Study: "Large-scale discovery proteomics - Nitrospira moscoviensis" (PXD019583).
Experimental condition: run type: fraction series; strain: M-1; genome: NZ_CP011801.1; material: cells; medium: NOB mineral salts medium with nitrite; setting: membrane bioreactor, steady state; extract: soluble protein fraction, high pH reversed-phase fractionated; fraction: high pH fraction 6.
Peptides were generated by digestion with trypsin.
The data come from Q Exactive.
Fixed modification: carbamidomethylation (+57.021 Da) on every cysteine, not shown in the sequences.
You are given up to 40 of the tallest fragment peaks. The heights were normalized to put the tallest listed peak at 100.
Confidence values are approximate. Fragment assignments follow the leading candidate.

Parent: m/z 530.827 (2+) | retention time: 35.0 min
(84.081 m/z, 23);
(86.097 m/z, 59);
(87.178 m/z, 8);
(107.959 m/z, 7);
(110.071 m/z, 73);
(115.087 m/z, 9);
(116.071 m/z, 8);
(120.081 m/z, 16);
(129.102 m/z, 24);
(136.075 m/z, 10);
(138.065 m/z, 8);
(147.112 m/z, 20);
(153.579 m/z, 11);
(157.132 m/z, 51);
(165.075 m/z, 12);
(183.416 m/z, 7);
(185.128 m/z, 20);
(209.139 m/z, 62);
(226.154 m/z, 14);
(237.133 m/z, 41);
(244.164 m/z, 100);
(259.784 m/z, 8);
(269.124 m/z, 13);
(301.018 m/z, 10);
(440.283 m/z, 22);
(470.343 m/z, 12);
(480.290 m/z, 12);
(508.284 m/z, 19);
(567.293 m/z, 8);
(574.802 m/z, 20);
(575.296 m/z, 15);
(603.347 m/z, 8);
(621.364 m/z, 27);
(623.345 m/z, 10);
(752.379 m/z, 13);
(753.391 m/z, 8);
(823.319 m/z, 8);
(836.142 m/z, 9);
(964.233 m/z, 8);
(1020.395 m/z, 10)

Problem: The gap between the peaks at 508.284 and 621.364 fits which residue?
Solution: The separation is 113.080, consistent with leucine or isoleucine (L/I) at residue mass 113.084.

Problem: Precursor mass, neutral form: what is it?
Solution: The expression (m/z − 1.00728) × 2 evaluates to 1059.639 Da.

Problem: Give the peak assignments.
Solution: 147.112 = y1, 244.164 = y2, 440.283 = y4, 237.133 = b2, 508.284 = b5, 621.364 = b6, 129.102 = y1-H2O, 226.154 = y2-H2O, 209.139 = a2, 480.290 = a5, 157.132 = int. AL-CO, 185.128 = int. AL, 84.081 = Imm-K-NH3, 86.097 = Imm-L/I, 110.071 = Imm-H

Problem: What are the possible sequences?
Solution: HVSALIPVPK - very strong, 99%